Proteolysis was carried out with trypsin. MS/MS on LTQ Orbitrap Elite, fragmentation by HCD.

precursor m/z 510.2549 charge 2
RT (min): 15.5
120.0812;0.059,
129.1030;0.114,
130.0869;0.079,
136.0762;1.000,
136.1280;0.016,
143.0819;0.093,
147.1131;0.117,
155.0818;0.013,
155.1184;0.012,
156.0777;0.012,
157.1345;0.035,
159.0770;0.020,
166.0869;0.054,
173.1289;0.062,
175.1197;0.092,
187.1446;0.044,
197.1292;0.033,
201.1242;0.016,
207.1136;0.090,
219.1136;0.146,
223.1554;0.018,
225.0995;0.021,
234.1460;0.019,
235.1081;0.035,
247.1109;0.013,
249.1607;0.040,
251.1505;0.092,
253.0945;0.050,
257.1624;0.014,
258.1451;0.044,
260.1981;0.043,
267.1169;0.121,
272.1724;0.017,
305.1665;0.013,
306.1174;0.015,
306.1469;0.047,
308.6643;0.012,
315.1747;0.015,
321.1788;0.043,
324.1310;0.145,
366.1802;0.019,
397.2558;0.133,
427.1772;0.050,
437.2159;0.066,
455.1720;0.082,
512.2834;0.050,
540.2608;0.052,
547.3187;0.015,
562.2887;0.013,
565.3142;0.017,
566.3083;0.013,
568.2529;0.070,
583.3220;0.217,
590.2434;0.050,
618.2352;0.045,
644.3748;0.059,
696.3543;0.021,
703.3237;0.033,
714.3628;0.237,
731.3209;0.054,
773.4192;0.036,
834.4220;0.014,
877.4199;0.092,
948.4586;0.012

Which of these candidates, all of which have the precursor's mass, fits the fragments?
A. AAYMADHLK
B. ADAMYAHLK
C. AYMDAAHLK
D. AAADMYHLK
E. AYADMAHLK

Answer: A
b and y ion matches: 10 for A, 4 for B, 5 for C, 6 for D and 7 for E.

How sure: 0.99
Assignments: 129.10 is y1-H2O, 130.09 is y1-NH3, 136.08 is immonium Y, 143.08 is b2, 147.11 is y1, 207.11 is internal-AY-CO, 223.16 is internal-HL-CO, 225.10 is internal-DH-CO, 235.11 is internal-AY, 251.15 is internal-HL, 253.09 is internal-DH, 260.20 is y2, 306.15 is b3, 324.13 is internal-ADH, 366.18 is internal-DHL, 397.26 is y3, 437.22 is internal-ADHL, 455.17 is internal-MADH, 512.28 is y4, 565.31 is y5-H2O, 583.32 is y5, 696.35 is y6-H2O, 714.36 is y6, 877.42 is y7, 948.46 is y8